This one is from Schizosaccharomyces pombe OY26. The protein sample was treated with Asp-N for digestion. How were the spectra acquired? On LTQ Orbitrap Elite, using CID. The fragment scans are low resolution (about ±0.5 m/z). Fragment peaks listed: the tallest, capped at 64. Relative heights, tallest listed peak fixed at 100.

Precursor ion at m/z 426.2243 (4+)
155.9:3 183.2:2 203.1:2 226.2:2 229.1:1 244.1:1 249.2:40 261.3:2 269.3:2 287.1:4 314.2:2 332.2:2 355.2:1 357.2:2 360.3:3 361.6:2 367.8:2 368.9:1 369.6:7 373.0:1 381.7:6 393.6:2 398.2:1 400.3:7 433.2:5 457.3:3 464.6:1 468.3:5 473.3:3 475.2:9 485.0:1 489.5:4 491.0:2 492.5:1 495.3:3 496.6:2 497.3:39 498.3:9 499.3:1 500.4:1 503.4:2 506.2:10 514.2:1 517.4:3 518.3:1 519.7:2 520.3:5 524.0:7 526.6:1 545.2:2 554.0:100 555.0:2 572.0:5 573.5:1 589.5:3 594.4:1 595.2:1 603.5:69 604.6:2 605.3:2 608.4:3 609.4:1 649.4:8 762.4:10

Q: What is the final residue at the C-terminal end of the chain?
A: The residue is histidine (H).

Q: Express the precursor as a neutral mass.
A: M = (m/z − 1.00728) × 4 = 1700.868 Da.

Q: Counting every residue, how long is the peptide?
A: It contains 15 residues.

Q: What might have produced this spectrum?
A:
* DALRSSHPIEVPIMH 0.99

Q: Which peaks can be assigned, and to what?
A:
y4 2+	249.2
y2	287.1
y3	400.3
b9 2+	489.5
y4	497.3
y4 iso1	498.3
y13 3+	506.2
b10 2+	554.0
b11 2+	603.5

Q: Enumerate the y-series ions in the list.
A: y2, y3, y4 and y13.

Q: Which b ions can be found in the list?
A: b9, b10 and b11.

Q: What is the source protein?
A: Aminopeptidase 1 (ape1, Q9USX1), residues 375 to 389.